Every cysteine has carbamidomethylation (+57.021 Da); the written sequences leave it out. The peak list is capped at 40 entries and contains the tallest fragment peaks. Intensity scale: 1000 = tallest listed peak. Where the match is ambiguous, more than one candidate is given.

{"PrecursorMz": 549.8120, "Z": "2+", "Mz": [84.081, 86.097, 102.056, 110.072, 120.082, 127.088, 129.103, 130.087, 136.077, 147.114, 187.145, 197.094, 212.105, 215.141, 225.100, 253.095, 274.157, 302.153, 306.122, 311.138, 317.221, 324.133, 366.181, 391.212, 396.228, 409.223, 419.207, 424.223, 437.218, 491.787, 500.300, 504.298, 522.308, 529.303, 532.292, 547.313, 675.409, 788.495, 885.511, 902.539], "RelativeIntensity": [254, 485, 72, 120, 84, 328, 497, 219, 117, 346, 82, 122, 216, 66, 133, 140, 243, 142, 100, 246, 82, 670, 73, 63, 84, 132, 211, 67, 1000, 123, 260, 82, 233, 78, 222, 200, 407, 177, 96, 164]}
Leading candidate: (+42.01)-GPNLAEISKK [almost certain, 99%]
PTMs: acetylation on the N-terminus
Formula: C48H83N13O16
Calculated mass: 1097.6081 Da
Precursor mass error: +1.2 ppm
Bonds covered: 5 of 9
Residues the ladder does not order: A5-K9
Fragment assignments: 147.114 = y1; 675.409 = y6; 788.495 = y7; 902.539 = y8; 500.300 = y9++; 197.094 = b2; 311.138 = b3; 424.223 = b4; 129.103 = y1-H2O; 130.087 = y1-NH3; 885.511 = y8-NH3; 491.787 = y9-NH3++; 396.228 = a4; 84.081 = imm. K-NH3; 86.097 = imm. L/I; 102.056 = imm. E

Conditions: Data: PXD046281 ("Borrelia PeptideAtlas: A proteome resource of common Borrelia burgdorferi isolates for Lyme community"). The sample was obtained from Borreliella burgdorferi. Cultured spirochetes; membrane proteins enriched by surface biotinylation, total proteome fractionated by high pH reversed-phase chromatography; tryptic digests analysed by LC-MS/MS (Q Exactive and other instruments). Conditions of this sample: run type: fraction series; strain: B31-5A4; extract: total proteome, high pH reversed-phase fractionation; fraction: fraction 4.